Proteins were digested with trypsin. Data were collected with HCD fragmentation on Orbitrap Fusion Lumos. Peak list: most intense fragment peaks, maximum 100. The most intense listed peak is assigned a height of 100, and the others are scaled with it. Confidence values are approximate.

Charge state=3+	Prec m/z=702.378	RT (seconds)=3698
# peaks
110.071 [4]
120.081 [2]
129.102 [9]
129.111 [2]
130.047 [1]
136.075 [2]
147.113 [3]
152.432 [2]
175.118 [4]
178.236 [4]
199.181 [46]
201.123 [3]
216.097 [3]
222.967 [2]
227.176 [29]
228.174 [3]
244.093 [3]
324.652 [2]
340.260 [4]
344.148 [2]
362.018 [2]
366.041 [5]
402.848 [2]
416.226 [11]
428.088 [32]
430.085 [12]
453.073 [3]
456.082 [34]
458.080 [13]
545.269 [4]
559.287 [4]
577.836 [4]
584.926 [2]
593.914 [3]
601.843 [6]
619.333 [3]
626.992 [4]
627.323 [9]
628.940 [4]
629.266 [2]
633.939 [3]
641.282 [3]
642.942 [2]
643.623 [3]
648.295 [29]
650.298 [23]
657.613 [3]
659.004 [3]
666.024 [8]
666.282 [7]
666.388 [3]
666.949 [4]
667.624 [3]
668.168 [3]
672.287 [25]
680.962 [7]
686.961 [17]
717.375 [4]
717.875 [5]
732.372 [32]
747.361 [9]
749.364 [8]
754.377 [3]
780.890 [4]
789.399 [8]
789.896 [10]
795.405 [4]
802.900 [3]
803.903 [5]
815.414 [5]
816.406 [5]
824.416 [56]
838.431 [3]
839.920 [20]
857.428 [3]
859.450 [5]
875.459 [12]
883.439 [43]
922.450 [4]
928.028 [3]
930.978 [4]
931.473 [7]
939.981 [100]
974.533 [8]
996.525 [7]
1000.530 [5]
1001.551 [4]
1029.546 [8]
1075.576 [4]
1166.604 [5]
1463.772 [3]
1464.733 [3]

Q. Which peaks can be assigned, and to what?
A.
175.118  y1
416.226  y4
545.269  y5
859.450  y7
1029.546  y9
1166.604  y10
619.333  y11 2+
732.372  y13 2+
789.399  y14 2+
839.920  y15 2+
883.439  y16 2+
939.981  y17 2+
626.992  y17 3+
996.525  y18 2+
227.176  b2
340.260  b3
780.890  y14-NH3 2+
930.978  y17-H2O 2+
931.473  y17-NH3 2+
199.181  a2
201.123  internal LS
216.097  internal TN
110.071  H immonium
789.896  y14 2+ iso1

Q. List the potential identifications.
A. LILSTNPEAHGLWKEPGSR [0.99]